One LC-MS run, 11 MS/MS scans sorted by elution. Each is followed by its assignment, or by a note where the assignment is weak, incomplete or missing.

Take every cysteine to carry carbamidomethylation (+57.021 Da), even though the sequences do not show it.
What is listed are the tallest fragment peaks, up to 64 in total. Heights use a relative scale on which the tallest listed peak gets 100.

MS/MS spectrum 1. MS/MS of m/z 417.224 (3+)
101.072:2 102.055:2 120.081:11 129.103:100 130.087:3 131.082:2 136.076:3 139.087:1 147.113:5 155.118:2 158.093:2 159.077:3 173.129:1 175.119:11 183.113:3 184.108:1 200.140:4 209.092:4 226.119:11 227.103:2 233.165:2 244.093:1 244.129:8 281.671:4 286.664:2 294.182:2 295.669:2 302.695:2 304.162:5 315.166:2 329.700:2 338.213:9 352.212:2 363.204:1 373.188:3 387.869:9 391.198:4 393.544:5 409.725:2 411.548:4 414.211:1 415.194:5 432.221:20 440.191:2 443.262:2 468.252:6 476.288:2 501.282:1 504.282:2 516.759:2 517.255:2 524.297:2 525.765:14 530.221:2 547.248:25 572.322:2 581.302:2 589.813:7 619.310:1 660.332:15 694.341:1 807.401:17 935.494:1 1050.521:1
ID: AKDKFLDQER
Estimated confidence: very high, 99%
Lower-ranked matches: none
Fragment matches:
101.072 2 imm. Q
102.055 2 imm. E
120.081 11 imm. F
129.103 100 unassigned
130.087 3 unassigned
131.082 2 unassigned
136.076 3 unassigned
139.087 1 unassigned
147.113 5 unassigned
155.118 2 unassigned
158.093 2 y1-NH3
159.077 3 unassigned
173.129 1 unassigned
175.119 11 y1
183.113 3 b2-NH3
184.108 1 unassigned
200.140 4 b2
209.092 4 unassigned
226.119 11 unassigned
227.103 2 unassigned
233.165 2 unassigned
244.093 1 internal DQ
244.129 8 internal KD
281.671 4 unassigned
286.664 2 b5-H2O(2+)
294.182 2 unassigned
295.669 2 b5(2+)
302.695 2 unassigned
304.162 5 y2
315.166 2 b3
329.700 2 unassigned
338.213 9 unassigned
352.212 2 b6(2+)
363.204 1 unassigned
373.188 3 unassigned
387.869 9 unassigned
391.198 4 internal DKF
393.544 5 y9(3+)
409.725 2 b7(2+)
411.548 4 prec-NH3(3+)
414.211 1 y3-H2O
415.194 5 y3-NH3
432.221 20 y3
440.191 2 unassigned
443.262 2 b4
468.252 6 y7(2+)
476.288 2 unassigned
501.282 1 unassigned
504.282 2 internal DKFL
516.759 2 y8-H2O(2+)
517.255 2 y8-NH3(2+)
524.297 2 unassigned
525.765 14 y8(2+)
530.221 2 y4-NH3
547.248 25 y4
572.322 2 b5-H2O
581.302 2 y9-NH3(2+)
589.813 7 y9(2+)
619.310 1 unassigned
660.332 15 y5
694.341 1 unassigned
807.401 17 y6
935.494 1 y7
1050.521 1 y8

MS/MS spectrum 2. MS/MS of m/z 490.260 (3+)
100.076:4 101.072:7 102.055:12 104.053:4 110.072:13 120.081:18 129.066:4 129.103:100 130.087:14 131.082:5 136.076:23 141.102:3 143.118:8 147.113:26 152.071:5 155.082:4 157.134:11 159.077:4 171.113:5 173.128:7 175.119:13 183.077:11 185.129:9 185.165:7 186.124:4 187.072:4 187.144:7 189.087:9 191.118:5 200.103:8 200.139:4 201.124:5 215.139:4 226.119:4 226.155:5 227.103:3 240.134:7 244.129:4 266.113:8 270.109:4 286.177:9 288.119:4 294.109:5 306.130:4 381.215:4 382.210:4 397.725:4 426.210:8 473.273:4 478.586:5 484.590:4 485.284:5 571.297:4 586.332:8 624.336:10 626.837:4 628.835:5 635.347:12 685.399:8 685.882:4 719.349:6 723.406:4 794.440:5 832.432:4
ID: AQKAFEAVDKAYK
Estimated confidence: high, 90%
Lower-ranked matches: none
Fragment matches:
100.076 4 unassigned
101.072 7 imm. Q
102.055 12 imm. E
104.053 4 unassigned
110.072 13 unassigned
120.081 18 imm. F
129.066 4 unassigned
129.103 100 y1-H2O
130.087 14 y1-NH3
131.082 5 unassigned
136.076 23 imm. Y
141.102 3 unassigned
143.118 8 unassigned
147.113 26 y1
152.071 5 unassigned
155.082 4 unassigned
157.134 11 unassigned
159.077 4 unassigned
171.113 5 unassigned
173.128 7 unassigned
175.119 13 unassigned
183.077 11 b2-NH3
185.129 9 unassigned
185.165 7 unassigned
186.124 4 unassigned
187.072 4 unassigned
187.144 7 unassigned
189.087 9 unassigned
191.118 5 b4-H2O(2+)
200.103 8 b2
200.139 4 unassigned
201.124 5 unassigned
215.139 4 unassigned
226.119 4 unassigned
226.155 5 unassigned
227.103 3 unassigned
240.134 7 unassigned
244.129 4 unassigned
266.113 8 unassigned
270.109 4 unassigned
286.177 9 unassigned
288.119 4 unassigned
294.109 5 unassigned
306.130 4 unassigned
381.215 4 y3
382.210 4 b4-NH3
397.725 4 y7(2+)
426.210 8 unassigned
473.273 4 unassigned
478.586 5 unassigned
484.590 4 prec-NH3(3+)
485.284 5 unassigned
571.297 4 y10(2+)
586.332 8 unassigned
624.336 10 y5
626.837 4 y11-NH3(2+)
628.835 5 unassigned
635.347 12 y11(2+)
685.399 8 unassigned
685.882 4 unassigned
719.349 6 unassigned
723.406 4 y6
794.440 5 y7
832.432 4 unassigned

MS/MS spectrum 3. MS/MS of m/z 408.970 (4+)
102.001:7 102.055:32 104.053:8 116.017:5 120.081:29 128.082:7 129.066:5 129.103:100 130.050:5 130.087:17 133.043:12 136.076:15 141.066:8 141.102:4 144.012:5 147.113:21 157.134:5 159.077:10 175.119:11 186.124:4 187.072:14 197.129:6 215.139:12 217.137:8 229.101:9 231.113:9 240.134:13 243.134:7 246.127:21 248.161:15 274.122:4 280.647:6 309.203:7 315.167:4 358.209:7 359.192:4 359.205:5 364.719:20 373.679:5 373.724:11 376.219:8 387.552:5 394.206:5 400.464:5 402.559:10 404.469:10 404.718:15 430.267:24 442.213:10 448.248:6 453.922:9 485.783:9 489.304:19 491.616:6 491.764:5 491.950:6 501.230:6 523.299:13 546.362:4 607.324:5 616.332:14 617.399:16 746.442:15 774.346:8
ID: CLKGEGEIEKLQTK
Estimated confidence: very high, 99%
Lower-ranked matches: none
Fragment matches:
102.001 7 unassigned
102.055 32 imm. E
104.053 8 unassigned
116.017 5 unassigned
120.081 29 unassigned
128.082 7 unassigned
129.066 5 unassigned
129.103 100 y1-H2O
130.050 5 unassigned
130.087 17 y1-NH3
133.043 12 a1
136.076 15 unassigned
141.066 8 unassigned
141.102 4 unassigned
144.012 5 unassigned
147.113 21 y1
157.134 5 unassigned
159.077 10 internal GE-CO
175.119 11 unassigned
186.124 4 internal KG
187.072 14 internal GE
197.129 6 unassigned
215.139 12 internal EI-CO
217.137 8 unassigned
229.101 9 unassigned
231.113 9 unassigned
240.134 13 unassigned
243.134 7 internal EI
246.127 21 a2
248.161 15 y2
274.122 4 b2
280.647 6 unassigned
309.203 7 y5(2+)
315.167 4 internal KGE
358.209 7 y3-H2O
359.192 4 y3-NH3
359.205 5 unassigned
364.719 20 y6-H2O(2+)
373.679 5 unassigned
373.724 11 y6(2+)
376.219 8 y3
387.552 5 unassigned
394.206 5 unassigned
400.464 5 unassigned
402.559 10 unassigned
404.469 10 prec-H2O(4+)
404.718 15 prec-NH3(4+)
430.267 24 y7(2+)
442.213 10 b4-NH3
448.248 6 unassigned
453.922 9 y12(3+)
485.783 9 y8-H2O(2+)
489.304 19 y4
491.616 6 y13(3+)
491.764 5 unassigned
491.950 6 y13(3+)+i
501.230 6 unassigned
523.299 13 y9(2+)
546.362 4 unassigned
607.324 5 y11-H2O(2+)
616.332 14 y11(2+)
617.399 16 y5
746.442 15 y6
774.346 8 b7

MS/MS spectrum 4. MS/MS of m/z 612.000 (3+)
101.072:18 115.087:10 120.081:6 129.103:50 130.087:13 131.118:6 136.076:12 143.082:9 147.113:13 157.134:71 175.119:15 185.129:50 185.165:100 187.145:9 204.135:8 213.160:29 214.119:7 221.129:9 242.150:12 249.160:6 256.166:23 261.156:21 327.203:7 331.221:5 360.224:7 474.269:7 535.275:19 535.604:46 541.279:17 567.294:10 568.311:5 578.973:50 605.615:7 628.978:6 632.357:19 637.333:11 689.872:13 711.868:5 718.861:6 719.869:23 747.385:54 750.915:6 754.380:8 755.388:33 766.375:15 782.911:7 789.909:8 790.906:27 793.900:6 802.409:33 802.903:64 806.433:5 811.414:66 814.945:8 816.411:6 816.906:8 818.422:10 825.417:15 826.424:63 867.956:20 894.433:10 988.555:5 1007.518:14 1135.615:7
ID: VLQDDKKLQEYNVGGK
Estimated confidence: high, 90%
Lower-ranked matches: none
Fragment matches:
101.072 18 imm. Q
115.087 10 unassigned
120.081 6 unassigned
129.103 50 y1-H2O
130.087 13 y1-NH3
131.118 6 unassigned
136.076 12 imm. Y
143.082 9 unassigned
147.113 13 y1
157.134 71 unassigned
175.119 15 unassigned
185.129 50 unassigned
185.165 100 a2
187.145 9 unassigned
204.135 8 y2
213.160 29 b2
214.119 7 internal NV
221.129 9 unassigned
242.150 12 internal LQ
249.160 6 unassigned
256.166 23 unassigned
261.156 21 y3
327.203 7 unassigned
331.221 5 unassigned
360.224 7 y4
474.269 7 y5
535.275 19 unassigned
535.604 46 unassigned
541.279 17 y14(3+)
567.294 10 unassigned
568.311 5 y10(2+)
578.973 50 y15(3+)
605.615 7 unassigned
628.978 6 unassigned
632.357 19 y11(2+)
637.333 11 y6
689.872 13 y12(2+)
711.868 5 unassigned
718.861 6 unassigned
719.869 23 unassigned
747.385 54 y13(2+)
750.915 6 unassigned
754.380 8 unassigned
755.388 33 unassigned
766.375 15 y7
782.911 7 unassigned
789.909 8 unassigned
790.906 27 unassigned
793.900 6 unassigned
802.409 33 y14-H2O(2+)
802.903 64 y14-NH3(2+)
806.433 5 unassigned
811.414 66 y14(2+)
814.945 8 unassigned
816.411 6 unassigned
816.906 8 unassigned
818.422 10 unassigned
825.417 15 unassigned
826.424 63 unassigned
867.956 20 y15(2+)
894.433 10 y8
988.555 5 unassigned
1007.518 14 y9
1135.615 7 y10

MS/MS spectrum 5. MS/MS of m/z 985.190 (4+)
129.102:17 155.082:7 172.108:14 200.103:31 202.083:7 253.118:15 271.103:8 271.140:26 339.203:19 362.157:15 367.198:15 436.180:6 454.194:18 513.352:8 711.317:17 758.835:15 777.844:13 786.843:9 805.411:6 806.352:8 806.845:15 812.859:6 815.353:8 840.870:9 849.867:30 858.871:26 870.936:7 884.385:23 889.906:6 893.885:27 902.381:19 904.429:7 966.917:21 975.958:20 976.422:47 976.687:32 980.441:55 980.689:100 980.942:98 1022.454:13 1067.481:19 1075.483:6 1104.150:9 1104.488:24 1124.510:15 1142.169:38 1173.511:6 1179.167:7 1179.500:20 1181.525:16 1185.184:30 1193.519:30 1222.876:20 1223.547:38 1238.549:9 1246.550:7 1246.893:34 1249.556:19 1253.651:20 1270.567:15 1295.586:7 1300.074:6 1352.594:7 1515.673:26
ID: QAAIEDSSANESHVLGTGQSLDESHQ(deam)GCHAAGEAMSVR
Estimated confidence: very low, 20%
Lower-ranked matches: QAAIEDSSAN(deam)ESHVLGTGQSLDESHQGCHAAGEAMSVR (very low, 20%); QAAIEDSSANESHVLGTGQ(deam)SLDESHQGCHAAGEAMSVR (very low, 15%); something else (low, 45%)
The doubt is over which residue is modified.
Fragment matches for the leading candidate:
129.102 17 unassigned
155.082 7 unassigned
172.108 14 a2
200.103 31 b2
202.083 7 unassigned
253.118 15 unassigned
271.103 8 unassigned
271.140 26 b3
339.203 19 unassigned
362.157 15 unassigned
367.198 15 b4-NH3
436.180 6 unassigned
454.194 18 unassigned
513.352 8 unassigned
711.317 17 b14-H2O(2+)
758.835 15 unassigned
777.844 13 unassigned
786.843 9 unassigned
805.411 6 unassigned
806.352 8 unassigned
806.845 15 unassigned
812.859 6 unassigned
815.353 8 unassigned
840.870 9 unassigned
849.867 30 unassigned
858.871 26 unassigned
870.936 7 unassigned
884.385 23 unassigned
889.906 6 unassigned
893.885 27 unassigned
902.381 19 unassigned
904.429 7 unassigned
966.917 21 unassigned
975.958 20 unassigned
976.422 47 unassigned
976.687 32 unassigned
980.441 55 unassigned
980.689 100 prec-H2O(4+)
980.942 98 prec-NH3(4+)
1022.454 13 y29(3+)
1067.481 19 unassigned
1075.483 6 unassigned
1104.150 9 y32(3+)
1104.488 24 y32(3+)+i
1124.510 15 unassigned
1142.169 38 unassigned
1173.511 6 unassigned
1179.167 7 unassigned
1179.500 20 unassigned
1181.525 16 unassigned
1185.184 30 unassigned
1193.519 30 y23(2+)
1222.876 20 unassigned
1223.547 38 unassigned
1238.549 9 unassigned
1246.550 7 unassigned
1246.893 34 y36(3+)
1249.556 19 unassigned
1253.651 20 unassigned
1270.567 15 y37(3+)
1295.586 7 unassigned
1300.074 6 unassigned
1352.594 7 unassigned
1515.673 26 unassigned

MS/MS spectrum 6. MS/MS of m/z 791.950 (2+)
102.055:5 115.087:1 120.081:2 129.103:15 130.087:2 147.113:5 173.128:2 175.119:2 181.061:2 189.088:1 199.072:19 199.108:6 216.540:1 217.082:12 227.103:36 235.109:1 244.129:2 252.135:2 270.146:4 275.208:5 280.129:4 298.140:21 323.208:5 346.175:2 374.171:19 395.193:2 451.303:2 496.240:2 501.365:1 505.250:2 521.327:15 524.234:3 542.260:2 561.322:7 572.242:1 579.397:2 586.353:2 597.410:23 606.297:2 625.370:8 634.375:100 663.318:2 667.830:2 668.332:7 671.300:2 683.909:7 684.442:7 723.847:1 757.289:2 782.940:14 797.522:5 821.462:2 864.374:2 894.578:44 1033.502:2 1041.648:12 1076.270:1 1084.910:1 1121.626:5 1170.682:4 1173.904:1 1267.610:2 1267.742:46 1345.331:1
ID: ESVPEFPLSPPKKK
Estimated confidence: very high, 99%
Lower-ranked matches: none
Fragment matches:
102.055 5 a1
115.087 1 unassigned
120.081 2 imm. F
129.103 15 y1-H2O
130.087 2 y1-NH3
147.113 5 y1
173.128 2 unassigned
175.119 2 unassigned
181.061 2 unassigned
189.088 1 a2
199.072 19 b2-H2O
199.108 6 internal PE-CO
216.540 1 unassigned
217.082 12 b2
227.103 36 internal PE
235.109 1 unassigned
244.129 2 unassigned
252.135 2 unassigned
270.146 4 unassigned
275.208 5 y2
280.129 4 unassigned
298.140 21 b3-H2O
323.208 5 internal PPK
346.175 2 unassigned
374.171 19 internal PEF
395.193 2 b4-H2O
451.303 2 internal PPKK
496.240 2 unassigned
501.365 1 unassigned
505.250 2 unassigned
521.327 15 y9(2+)
524.234 3 b5-H2O
542.260 2 unassigned
561.322 7 unassigned
572.242 1 unassigned
579.397 2 unassigned
586.353 2 unassigned
597.410 23 y5
606.297 2 unassigned
625.370 8 y11-H2O(2+)
634.375 100 y11(2+)
663.318 2 unassigned
667.830 2 unassigned
668.332 7 unassigned
671.300 2 b6-H2O
683.909 7 y12(2+)
684.442 7 y6
723.847 1 unassigned
757.289 2 unassigned
782.940 14 prec-H2O(2+)
797.522 5 y7
821.462 2 unassigned
864.374 2 unassigned
894.578 44 y8
1033.502 2 unassigned
1041.648 12 y9
1076.270 1 unassigned
1084.910 1 unassigned
1121.626 5 unassigned
1170.682 4 y10
1173.904 1 unassigned
1267.610 2 unassigned
1267.742 46 y11
1345.331 1 unassigned

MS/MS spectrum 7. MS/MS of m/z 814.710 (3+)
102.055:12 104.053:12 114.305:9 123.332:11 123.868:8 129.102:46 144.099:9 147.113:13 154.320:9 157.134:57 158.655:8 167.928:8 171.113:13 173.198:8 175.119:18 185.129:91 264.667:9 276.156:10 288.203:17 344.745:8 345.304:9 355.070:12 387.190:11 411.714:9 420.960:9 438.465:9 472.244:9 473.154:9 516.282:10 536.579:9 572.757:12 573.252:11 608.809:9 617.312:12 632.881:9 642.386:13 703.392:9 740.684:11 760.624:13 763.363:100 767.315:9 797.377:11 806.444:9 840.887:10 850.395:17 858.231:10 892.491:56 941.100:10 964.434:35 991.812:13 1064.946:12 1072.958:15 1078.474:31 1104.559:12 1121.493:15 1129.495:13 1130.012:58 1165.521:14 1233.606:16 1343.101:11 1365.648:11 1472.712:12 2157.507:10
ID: LALSTRYSPDEMNNSPNFEEK
Estimated confidence: very high, 99%
Lower-ranked matches: none
Fragment matches:
102.055 12 imm. E
104.053 12 imm. M
114.305 9 unassigned
123.332 11 unassigned
123.868 8 unassigned
129.102 46 y1-H2O
144.099 9 unassigned
147.113 13 y1
154.320 9 unassigned
157.134 57 a2
158.655 8 unassigned
167.928 8 unassigned
171.113 13 unassigned
173.198 8 unassigned
175.119 18 unassigned
185.129 91 b2
264.667 9 unassigned
276.156 10 y2
288.203 17 unassigned
344.745 8 unassigned
345.304 9 unassigned
355.070 12 unassigned
387.190 11 y3-H2O
411.714 9 unassigned
420.960 9 unassigned
438.465 9 unassigned
472.244 9 unassigned
473.154 9 unassigned
516.282 10 unassigned
536.579 9 unassigned
572.757 12 unassigned
573.252 11 unassigned
608.809 9 unassigned
617.312 12 b11(2+)
632.881 9 unassigned
642.386 13 b6
703.392 9 unassigned
740.684 11 unassigned
760.624 13 unassigned
763.363 100 y6
767.315 9 y13-NH3(2+)
797.377 11 unassigned
806.444 9 unassigned
840.887 10 unassigned
850.395 17 y7
858.231 10 unassigned
892.491 56 b8
941.100 10 unassigned
964.434 35 y8
991.812 13 unassigned
1064.946 12 unassigned
1072.958 15 y18(2+)
1078.474 31 y9
1104.559 12 b10
1121.493 15 unassigned
1129.495 13 y19(2+)
1130.012 58 unassigned
1165.521 14 unassigned
1233.606 16 b11
1343.101 11 unassigned
1365.648 11 unassigned
1472.712 12 unassigned
2157.507 10 unassigned

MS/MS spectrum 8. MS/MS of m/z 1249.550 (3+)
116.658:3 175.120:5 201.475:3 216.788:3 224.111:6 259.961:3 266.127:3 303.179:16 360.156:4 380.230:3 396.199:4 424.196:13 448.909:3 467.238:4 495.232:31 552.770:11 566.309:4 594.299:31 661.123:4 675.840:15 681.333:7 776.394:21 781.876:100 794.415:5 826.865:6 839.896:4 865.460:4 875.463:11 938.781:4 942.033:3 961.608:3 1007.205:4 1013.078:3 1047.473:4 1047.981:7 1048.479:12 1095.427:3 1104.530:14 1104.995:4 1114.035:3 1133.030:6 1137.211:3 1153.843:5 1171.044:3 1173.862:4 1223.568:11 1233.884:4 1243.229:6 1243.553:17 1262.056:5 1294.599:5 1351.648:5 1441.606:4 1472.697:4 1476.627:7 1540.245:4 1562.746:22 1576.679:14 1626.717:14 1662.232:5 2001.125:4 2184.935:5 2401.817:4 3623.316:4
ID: ASAGHAVSIAQDDAGADDWETDPDFVNDVSEKEQR at M+1
Estimated confidence: high, 90%
Lower-ranked matches: none
Fragment matches:
116.658 3 unassigned
175.120 5 y1
201.475 3 unassigned
216.788 3 unassigned
224.111 6 unassigned
259.961 3 unassigned
266.127 3 internal AGH
303.179 16 y2
360.156 4 internal PDF
380.230 3 unassigned
396.199 4 a5
424.196 13 b5
448.909 3 unassigned
467.238 4 a6
495.232 31 b6
552.770 11 y9(2+)
566.309 4 a7
594.299 31 b7
661.123 4 unassigned
675.840 15 y11(2+)
681.333 7 b8
776.394 21 y6
781.876 100 y13(2+)
794.415 5 b9
826.865 6 b18(2+)
839.896 4 unassigned
865.460 4 b10
875.463 11 y7
938.781 4 unassigned
942.033 3 unassigned
961.608 3 unassigned
1007.205 4 unassigned
1013.078 3 unassigned
1047.473 4 y17(2+)
1047.981 7 y17(2+)+i
1048.479 12 y17(2+)+2i
1095.427 3 unassigned
1104.530 14 y9
1104.995 4 y18(2+)
1114.035 3 unassigned
1133.030 6 unassigned
1137.211 3 unassigned
1153.843 5 unassigned
1171.044 3 unassigned
1173.862 4 unassigned
1223.568 11 b13
1233.884 4 unassigned
1243.229 6 prec-H2O(3+)
1243.553 17 prec-NH3(3+)
1262.056 5 y22(2+)
1294.599 5 b14
1351.648 5 unassigned
1441.606 4 unassigned
1472.697 4 unassigned
1476.627 7 y26(2+)
1540.245 4 unassigned
1562.746 22 y13
1576.679 14 y28(2+)
1626.717 14 unassigned
1662.232 5 unassigned
2001.125 4 unassigned
2184.935 5 unassigned
2401.817 4 unassigned
3623.316 4 unassigned

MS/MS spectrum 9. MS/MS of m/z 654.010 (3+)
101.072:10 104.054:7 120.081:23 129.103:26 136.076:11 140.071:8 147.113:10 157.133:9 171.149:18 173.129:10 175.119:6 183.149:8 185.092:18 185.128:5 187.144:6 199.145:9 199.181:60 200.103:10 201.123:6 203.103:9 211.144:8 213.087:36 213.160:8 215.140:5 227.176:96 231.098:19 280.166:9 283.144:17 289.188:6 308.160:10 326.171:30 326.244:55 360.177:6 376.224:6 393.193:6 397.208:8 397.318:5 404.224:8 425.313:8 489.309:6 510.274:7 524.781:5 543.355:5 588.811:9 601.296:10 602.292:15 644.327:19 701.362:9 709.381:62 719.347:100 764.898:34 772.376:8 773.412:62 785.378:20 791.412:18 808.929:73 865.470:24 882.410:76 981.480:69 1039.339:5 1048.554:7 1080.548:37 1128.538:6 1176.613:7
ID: ETLAQLQQEFQRAQAAK
Estimated confidence: high, 90%
Lower-ranked matches: none
Fragment matches:
101.072 10 imm. Q
104.054 7 unassigned
120.081 23 imm. F
129.103 26 y1-H2O
136.076 11 unassigned
140.071 8 unassigned
147.113 10 y1
157.133 9 unassigned
171.149 18 unassigned
173.129 10 unassigned
175.119 6 unassigned
183.149 8 unassigned
185.092 18 unassigned
185.128 5 unassigned
187.144 6 unassigned
199.145 9 unassigned
199.181 60 unassigned
200.103 10 unassigned
201.123 6 y2-NH3
203.103 9 a2
211.144 8 unassigned
213.087 36 b2-H2O
213.160 8 unassigned
215.140 5 unassigned
227.176 96 unassigned
231.098 19 b2
280.166 9 unassigned
283.144 17 unassigned
289.188 6 y3
308.160 10 unassigned
326.171 30 b3-H2O
326.244 55 unassigned
360.177 6 unassigned
376.224 6 unassigned
393.193 6 unassigned
397.208 8 b4-H2O
397.318 5 unassigned
404.224 8 unassigned
425.313 8 unassigned
489.309 6 unassigned
510.274 7 unassigned
524.781 5 y9(2+)
543.355 5 unassigned
588.811 9 y10(2+)
601.296 10 unassigned
602.292 15 unassigned
644.327 19 y11-NH3(2+)
701.362 9 unassigned
709.381 62 y12(2+)
719.347 100 unassigned
764.898 34 y13-NH3(2+)
772.376 8 unassigned
773.412 62 y13(2+)
785.378 20 unassigned
791.412 18 unassigned
808.929 73 y14(2+)
865.470 24 y15(2+)
882.410 76 unassigned
981.480 69 unassigned
1039.339 5 unassigned
1048.554 7 y9
1080.548 37 unassigned
1128.538 6 unassigned
1176.613 7 y10

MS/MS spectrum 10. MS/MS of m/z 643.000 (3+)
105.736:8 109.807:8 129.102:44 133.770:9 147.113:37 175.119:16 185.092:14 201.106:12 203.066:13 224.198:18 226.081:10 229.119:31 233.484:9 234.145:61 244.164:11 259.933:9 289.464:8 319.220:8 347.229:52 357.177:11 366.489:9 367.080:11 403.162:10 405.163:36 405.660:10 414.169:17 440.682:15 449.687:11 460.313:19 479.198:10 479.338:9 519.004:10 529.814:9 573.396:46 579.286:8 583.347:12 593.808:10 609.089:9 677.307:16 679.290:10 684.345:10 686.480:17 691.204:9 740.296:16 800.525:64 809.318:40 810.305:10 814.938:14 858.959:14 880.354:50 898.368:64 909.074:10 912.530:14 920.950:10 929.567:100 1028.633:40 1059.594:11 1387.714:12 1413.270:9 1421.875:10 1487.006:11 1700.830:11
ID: SNHSAQDSAVENLLLLSK at M+1
Estimated confidence: high, 90%
Lower-ranked matches: none
Fragment matches:
105.736 8 unassigned
109.807 8 unassigned
129.102 44 y1-H2O
133.770 9 unassigned
147.113 37 y1
175.119 16 unassigned
185.092 14 unassigned
201.106 12 unassigned
203.066 13 internal DS
224.198 18 unassigned
226.081 10 unassigned
229.119 31 internal VE
233.484 9 unassigned
234.145 61 y2
244.164 11 unassigned
259.933 9 unassigned
289.464 8 unassigned
319.220 8 unassigned
347.229 52 y3
357.177 11 internal ENL
366.489 9 unassigned
367.080 11 unassigned
403.162 10 unassigned
405.163 36 b8-H2O(2+)
405.660 10 unassigned
414.169 17 b8(2+)
440.682 15 b9-H2O(2+)
449.687 11 b9(2+)
460.313 19 y4
479.198 10 b5-H2O
479.338 9 unassigned
519.004 10 unassigned
529.814 9 unassigned
573.396 46 y5
579.286 8 unassigned
583.347 12 unassigned
593.808 10 unassigned
609.089 9 unassigned
677.307 16 b13(2+)
679.290 10 unassigned
684.345 10 unassigned
686.480 17 y6
691.204 9 unassigned
740.296 16 b7
800.525 64 y7
809.318 40 b8-H2O
810.305 10 b8-NH3
814.938 14 unassigned
858.959 14 unassigned
880.354 50 b9-H2O
898.368 64 b9
909.074 10 unassigned
912.530 14 unassigned
920.950 10 unassigned
929.567 100 y8
1028.633 40 y9
1059.594 11 unassigned
1387.714 12 unassigned
1413.270 9 unassigned
1421.875 10 unassigned
1487.006 11 unassigned
1700.830 11 unassigned

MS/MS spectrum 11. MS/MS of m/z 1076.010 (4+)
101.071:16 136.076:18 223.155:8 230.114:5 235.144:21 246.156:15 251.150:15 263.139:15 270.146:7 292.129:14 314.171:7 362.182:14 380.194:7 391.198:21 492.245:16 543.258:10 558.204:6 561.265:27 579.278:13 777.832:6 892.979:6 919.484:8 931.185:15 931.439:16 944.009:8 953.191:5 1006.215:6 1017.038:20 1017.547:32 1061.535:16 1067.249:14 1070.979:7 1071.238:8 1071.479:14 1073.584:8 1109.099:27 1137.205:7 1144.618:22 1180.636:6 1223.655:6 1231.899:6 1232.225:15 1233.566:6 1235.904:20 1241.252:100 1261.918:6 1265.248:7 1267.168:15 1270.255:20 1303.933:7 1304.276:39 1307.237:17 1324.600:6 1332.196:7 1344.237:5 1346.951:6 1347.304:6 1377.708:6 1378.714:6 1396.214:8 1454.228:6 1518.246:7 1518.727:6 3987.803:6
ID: VYQTSPTDEDEEDEESSAAALFTSELLRQEQAKLNEAR at M+1
Estimated confidence: high, 90%
Lower-ranked matches: none
Fragment matches:
101.071 16 imm. Q
136.076 18 imm. Y
223.155 8 unassigned
230.114 5 internal QT
235.144 21 a2
246.156 15 y2
251.150 15 unassigned
263.139 15 b2
270.146 7 unassigned
292.129 14 internal YQ
314.171 7 unassigned
362.182 14 unassigned
380.194 7 unassigned
391.198 21 b3
492.245 16 b4
543.258 10 unassigned
558.204 6 internal PTDED
561.265 27 b5-H2O
579.278 13 b5
777.832 6 unassigned
892.979 6 y15(2+)
919.484 8 unassigned
931.185 15 unassigned
931.439 16 unassigned
944.009 8 unassigned
953.191 5 unassigned
1006.215 6 unassigned
1017.038 20 y17(2+)
1017.547 32 y17(2+)+i
1061.535 16 unassigned
1067.249 14 unassigned
1070.979 7 unassigned
1071.238 8 prec-H2O(4+)
1071.479 14 unassigned
1073.584 8 y18(2+)
1109.099 27 y19(2+)
1137.205 7 unassigned
1144.618 22 y20(2+)
1180.636 6 unassigned
1223.655 6 y22(2+)
1231.899 6 unassigned
1232.225 15 unassigned
1233.566 6 b33(3+)
1235.904 20 unassigned
1241.252 100 y33(3+)
1261.918 6 unassigned
1265.248 7 unassigned
1267.168 15 y23(2+)
1270.255 20 y34(3+)
1303.933 7 y35(3+)
1304.276 39 y35(3+)+i
1307.237 17 unassigned
1324.600 6 unassigned
1332.196 7 unassigned
1344.237 5 unassigned
1346.951 6 unassigned
1347.304 6 unassigned
1377.708 6 unassigned
1378.714 6 unassigned
1396.214 8 y25(2+)
1454.228 6 unassigned
1518.246 7 y27(2+)
1518.727 6 unassigned
3987.803 6 unassigned

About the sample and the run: The sample was obtained from Homo sapiens. K562 nuclei, UV-crosslinked (0.4 J/cm2) or not; serial poly(A) capture, RNase digestion; trypsin; direct injection or SAX pH fractions (or SCX for nuclear/cytoplasmic proteomes); nanoLC C18 180 min, Q Exactive Plus, DDA top12. Sample conditions: strain: K562; material: cytoplasmic fraction; extract: total protein; method: nanoLC-MS/MS Q Exactive Plus, data-dependent. Enzyme: trypsin. MS/MS fragmentation: HCD.